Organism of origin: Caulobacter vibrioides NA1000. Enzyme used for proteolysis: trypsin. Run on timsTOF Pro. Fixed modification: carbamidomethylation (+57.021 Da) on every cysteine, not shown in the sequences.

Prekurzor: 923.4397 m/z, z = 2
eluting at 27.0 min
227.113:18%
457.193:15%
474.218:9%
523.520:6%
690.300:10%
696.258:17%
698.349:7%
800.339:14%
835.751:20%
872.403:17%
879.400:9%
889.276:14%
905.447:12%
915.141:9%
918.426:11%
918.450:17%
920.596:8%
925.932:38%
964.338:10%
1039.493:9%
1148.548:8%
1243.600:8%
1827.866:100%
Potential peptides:
1. MSEAALTPAFEEPEAPR | 0.60
Precursor neutral mass: 1844.865 Da
Annotated peaks: 872.403 b9; 1148.548 b11; 1243.600 y11; 698.349 y6